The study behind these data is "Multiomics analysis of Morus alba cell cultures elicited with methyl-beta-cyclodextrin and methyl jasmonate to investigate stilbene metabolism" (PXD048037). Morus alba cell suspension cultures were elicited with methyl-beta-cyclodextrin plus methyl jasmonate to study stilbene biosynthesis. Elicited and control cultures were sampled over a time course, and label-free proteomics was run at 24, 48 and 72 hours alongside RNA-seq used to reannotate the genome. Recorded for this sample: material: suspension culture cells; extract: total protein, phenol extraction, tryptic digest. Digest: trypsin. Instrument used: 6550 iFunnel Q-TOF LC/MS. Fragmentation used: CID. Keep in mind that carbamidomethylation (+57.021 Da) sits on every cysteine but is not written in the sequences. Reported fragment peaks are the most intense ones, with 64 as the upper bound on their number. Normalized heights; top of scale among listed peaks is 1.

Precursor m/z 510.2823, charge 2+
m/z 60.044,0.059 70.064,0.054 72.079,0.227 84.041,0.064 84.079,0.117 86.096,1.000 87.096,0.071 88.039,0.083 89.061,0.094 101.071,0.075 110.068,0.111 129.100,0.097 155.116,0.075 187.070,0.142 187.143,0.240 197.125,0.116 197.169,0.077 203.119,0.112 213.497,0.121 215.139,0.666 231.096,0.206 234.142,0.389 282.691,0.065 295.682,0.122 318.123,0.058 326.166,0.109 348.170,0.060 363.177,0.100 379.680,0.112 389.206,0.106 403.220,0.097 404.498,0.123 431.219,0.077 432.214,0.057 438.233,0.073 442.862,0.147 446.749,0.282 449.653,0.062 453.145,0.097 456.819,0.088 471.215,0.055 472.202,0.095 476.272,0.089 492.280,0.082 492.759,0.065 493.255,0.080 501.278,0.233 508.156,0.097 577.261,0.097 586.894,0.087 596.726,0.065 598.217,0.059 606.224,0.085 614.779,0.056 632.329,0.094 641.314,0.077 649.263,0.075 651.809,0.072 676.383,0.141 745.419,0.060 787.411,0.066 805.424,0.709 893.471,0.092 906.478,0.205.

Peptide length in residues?
It has 9 residues.

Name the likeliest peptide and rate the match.
LTESLLESK
Chance of being right: 0.99

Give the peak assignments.
60.044 = S immonium; 86.096 = L/I immonium; 187.143 = a2; 197.125 = b2-H2O; 215.139 = b2; 231.096 = int TE; 234.142 = y2; 326.166 = b3-H2O; 403.220 = y7(2+); 431.219 = b4; 476.272 = y4; 501.278 = prec-H2O(2+); 676.383 = y6; 787.411 = y7-H2O; 805.424 = y7; 906.478 = y8

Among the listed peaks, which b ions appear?
b2 and b4.

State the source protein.
Microtubule-associated protein 70-2 (L484_005541, W9QPZ4, Morus notabilis), residues 119 to 127.